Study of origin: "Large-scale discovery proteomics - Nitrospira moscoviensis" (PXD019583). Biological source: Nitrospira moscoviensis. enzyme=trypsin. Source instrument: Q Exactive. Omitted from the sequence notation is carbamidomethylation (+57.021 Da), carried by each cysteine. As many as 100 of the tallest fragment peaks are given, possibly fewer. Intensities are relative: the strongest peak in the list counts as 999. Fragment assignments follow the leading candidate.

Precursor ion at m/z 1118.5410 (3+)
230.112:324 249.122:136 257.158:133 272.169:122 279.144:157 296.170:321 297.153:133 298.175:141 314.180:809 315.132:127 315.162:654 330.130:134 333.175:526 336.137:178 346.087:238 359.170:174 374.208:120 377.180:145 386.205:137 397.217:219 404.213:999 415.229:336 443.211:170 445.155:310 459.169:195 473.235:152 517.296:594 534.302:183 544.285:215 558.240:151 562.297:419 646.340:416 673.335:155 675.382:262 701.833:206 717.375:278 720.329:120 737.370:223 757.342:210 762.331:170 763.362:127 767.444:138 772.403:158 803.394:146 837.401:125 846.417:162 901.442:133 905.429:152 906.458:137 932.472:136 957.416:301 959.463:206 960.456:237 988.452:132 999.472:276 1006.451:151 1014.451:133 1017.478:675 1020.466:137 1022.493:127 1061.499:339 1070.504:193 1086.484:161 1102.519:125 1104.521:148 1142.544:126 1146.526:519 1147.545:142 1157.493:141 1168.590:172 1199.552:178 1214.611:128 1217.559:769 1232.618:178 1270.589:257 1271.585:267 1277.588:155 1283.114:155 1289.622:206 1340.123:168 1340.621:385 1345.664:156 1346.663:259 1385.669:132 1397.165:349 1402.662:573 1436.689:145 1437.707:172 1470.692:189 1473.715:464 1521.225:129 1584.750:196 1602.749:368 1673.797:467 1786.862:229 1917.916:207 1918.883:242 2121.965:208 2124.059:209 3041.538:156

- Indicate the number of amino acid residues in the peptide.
  32 residues.

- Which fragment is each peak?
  [(333.18, "y3 +EGK"), (404.21, "y4 +A"), (517.30, "y5 +I"), (646.34, "y6 +E"), (717.38, "y7 +A"), (846.42, "y8 +E"), (960.46, "y9 +N"), (1017.48, "y10 +G"), (1146.53, "y11 +E"), (1217.56, "y12 +A"), (1345.66, "y13 +K"), (673.34, "y13^2+"), (1402.66, "y14 +G"), (701.83, "y14^2+"), (1473.72, "y15 +A"), (737.37, "y15^2+"), (1602.75, "y16 +E"), (1673.80, "y17 +A"), (837.40, "y17^2+"), (1786.86, "y18 +L"), (1917.92, "y19 +M"), (959.46, "y19^2+"), (1061.50, "y21^2+ +GF"), (1340.12, "y26^2+"), (1584.75, "y30^2+"), (314.18, "b3 +GKQ"), (415.23, "b4 +T"), (562.30, "b5 +F"), (675.38, "b6 +I"), (905.43, "b8 +DD"), (1020.47, "b9 +D"), (1232.62, "b11 +VL"), (1289.62, "b12 +G"), (1436.69, "b13 +F"), (315.16, "y3-H2O"), (386.21, "y4-H2O"), (999.47, "y10-H2O"), (1199.55, "y12-H2O"), (1385.67, "y14-NH3"), (296.17, "b3-H2O"), (297.15, "b3-NH3"), (397.22, "b4-H2O"), (544.29, "b5-H2O"), (772.40, "b7-H2O"), (1102.52, "b10-NH3"), (1214.61, "b11-H2O"), (534.30, "a5"), (230.11, "internal QT"), (249.12, "internal TF"), (257.16, "internal KQ"), (330.13, "internal DDV"), (336.14, "internal GFM"), (346.09, "internal DDD"), (359.17, "internal QTF-H2O"), (377.18, "internal QTF"), (443.21, "internal DDVL"), (445.16, "internal DDDV"), (459.17, "internal IDDD"), (1340.62, "y26^2+ M+1")]

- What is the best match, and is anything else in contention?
  GKQTFIDDDVLGFMLAEAGKAEGNEAEIAEGK
Match confidence: 99%

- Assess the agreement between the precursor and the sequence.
  That is an error of -3.6 ppm, since the calculated m/z is 1118.5450.